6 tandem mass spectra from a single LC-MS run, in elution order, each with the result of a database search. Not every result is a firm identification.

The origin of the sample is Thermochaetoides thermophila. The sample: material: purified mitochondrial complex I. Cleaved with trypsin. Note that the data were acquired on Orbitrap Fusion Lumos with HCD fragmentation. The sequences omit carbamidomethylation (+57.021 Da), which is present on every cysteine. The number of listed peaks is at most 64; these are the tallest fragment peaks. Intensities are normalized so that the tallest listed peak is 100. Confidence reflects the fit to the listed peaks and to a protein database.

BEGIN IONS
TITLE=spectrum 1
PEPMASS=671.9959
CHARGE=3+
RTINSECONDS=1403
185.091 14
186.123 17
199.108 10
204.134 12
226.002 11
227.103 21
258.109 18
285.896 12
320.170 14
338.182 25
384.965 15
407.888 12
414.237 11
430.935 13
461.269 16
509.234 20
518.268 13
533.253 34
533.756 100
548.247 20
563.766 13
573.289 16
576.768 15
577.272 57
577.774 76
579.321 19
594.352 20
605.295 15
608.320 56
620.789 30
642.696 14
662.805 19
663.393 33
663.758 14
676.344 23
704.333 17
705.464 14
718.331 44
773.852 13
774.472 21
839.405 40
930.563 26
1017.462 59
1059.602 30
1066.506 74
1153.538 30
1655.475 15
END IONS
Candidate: LSHLQPSPHPTDADGQSAR
How sure: 90%
Modified residues: none
Identified fragments: 518.27 y(5) | 704.33 y(7) | 1017.46 y(10) | 509.23 y(10)(2+) | 718.33 y(14)(2+) | 338.18 b(3) | 579.32 b(5) | 773.85 y(15)-NH3(2+) | 320.17 b(3)-H2O | 548.25 int PHPTD
Looks chimeric with: VGKEGVITVKEGK (2+, m/z 672.40): 204.13 y(2) | 414.24 b(4) | 461.27 y(4) | 774.47 y(7) | 930.56 y(9) | 1059.60 y(10)

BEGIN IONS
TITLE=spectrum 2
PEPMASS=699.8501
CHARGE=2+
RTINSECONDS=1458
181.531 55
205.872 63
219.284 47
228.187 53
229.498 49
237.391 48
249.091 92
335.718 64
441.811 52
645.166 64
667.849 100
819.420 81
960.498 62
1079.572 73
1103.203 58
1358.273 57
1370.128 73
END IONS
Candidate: M[Oxidation]TAFIKQEASEK
How sure: 90%
Modified residues: oxidation on M1
Identified fragments: 819.42 y(7) | 1079.57 y(9) | 249.09 b(2) | 667.85 precursor-CH4SO(2+)

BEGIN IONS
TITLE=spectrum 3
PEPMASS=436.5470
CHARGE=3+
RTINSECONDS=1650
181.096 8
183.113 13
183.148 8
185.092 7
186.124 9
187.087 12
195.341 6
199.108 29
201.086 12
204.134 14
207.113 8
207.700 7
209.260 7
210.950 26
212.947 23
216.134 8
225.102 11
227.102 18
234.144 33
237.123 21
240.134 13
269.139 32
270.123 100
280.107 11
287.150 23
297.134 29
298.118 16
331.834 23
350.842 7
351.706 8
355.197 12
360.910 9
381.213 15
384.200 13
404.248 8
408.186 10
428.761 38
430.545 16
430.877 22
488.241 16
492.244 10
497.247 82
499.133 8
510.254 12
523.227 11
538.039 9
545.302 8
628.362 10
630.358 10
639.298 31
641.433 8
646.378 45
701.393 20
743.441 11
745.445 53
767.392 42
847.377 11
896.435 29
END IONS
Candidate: QWPEKEEFSK
How sure: 99%
Modified residues: none
Identified fragments: 234.14 y(2) | 381.21 y(3) | 510.25 y(4) | 639.30 y(5) | 767.39 y(6) | 384.20 y(6)(2+) | 896.44 y(7) | 497.25 y(8)(2+) | 331.83 y(8)(3+) | 216.13 y(2)-H2O | 492.24 y(4)-H2O | 488.24 y(8)-H2O(2+) | 297.13 b(2)-H2O | 298.12 b(2)-NH3 | 523.23 b(4)-H2O | 287.15 a(2) | 430.55 precursor-H2O(3+) | 355.20 int PEK | 430.88 precursor-H2O(3+) iso1

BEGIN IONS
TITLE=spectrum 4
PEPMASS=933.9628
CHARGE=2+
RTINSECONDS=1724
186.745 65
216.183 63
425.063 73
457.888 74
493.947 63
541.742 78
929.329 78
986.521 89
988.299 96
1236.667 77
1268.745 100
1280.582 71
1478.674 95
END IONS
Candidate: AEEATEHLGQANVQIEK
How sure: 60%
Identified fragments: 986.52 y(9) | 1236.67 y(11) | 1478.67 b(14)

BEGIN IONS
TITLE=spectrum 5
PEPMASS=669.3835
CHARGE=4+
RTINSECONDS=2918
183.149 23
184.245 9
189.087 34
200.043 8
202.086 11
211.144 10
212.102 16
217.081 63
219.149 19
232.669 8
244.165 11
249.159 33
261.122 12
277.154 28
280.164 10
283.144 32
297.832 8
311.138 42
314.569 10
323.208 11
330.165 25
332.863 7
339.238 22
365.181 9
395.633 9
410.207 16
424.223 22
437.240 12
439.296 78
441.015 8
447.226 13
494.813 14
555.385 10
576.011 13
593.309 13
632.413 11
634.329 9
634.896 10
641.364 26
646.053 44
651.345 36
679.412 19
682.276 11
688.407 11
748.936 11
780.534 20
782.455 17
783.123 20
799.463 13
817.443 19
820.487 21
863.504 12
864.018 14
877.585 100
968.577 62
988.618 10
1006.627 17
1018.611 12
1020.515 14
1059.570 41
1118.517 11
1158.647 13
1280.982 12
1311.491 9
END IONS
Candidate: TDLYFVPLKTFTEIEPPKPVIVK
How sure: 99%
Modified residues: none
Identified fragments: 555.39 y(5) | 780.53 y(7) | 877.59 y(8) | 439.30 y(8)(2+) | 1006.63 y(9) | 748.94 y(13)(2+) | 799.46 y(14)(2+) | 863.50 y(15)(2+) | 576.01 y(15)(3+) | 968.58 y(17)(2+) | 646.05 y(17)(3+) | 782.46 y(20)(3+) | 217.08 b(2) | 330.17 b(3) | 988.62 y(9)-H2O | 494.81 y(9)-H2O(2+) | 189.09 a(2) | 183.15 int PL-CO | 211.14 int PL | 249.16 int LY-CO | 277.15 int LY | 283.14 int YF-CO | 311.14 int YF | 323.21 int PPK | 339.24 int PLK | 410.21 int YFV | 424.22 int LYF | 437.24 int IEPP | 632.41 int PPKPVI

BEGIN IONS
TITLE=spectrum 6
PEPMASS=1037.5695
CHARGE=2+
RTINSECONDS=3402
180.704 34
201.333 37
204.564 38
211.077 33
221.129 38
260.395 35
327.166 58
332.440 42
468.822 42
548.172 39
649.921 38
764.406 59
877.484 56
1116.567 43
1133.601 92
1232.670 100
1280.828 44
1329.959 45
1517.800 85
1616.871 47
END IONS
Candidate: TATAIVDAVVQQINNYVVR
How sure: 90%
Modified residues: none
Identified fragments: 764.41 y(6) | 877.48 y(7) | 1133.60 y(9) | 1232.67 y(10) | 1517.80 y(13) | 1616.87 y(14) | 1116.57 y(9)-NH3 | 327.17 b(4)-H2O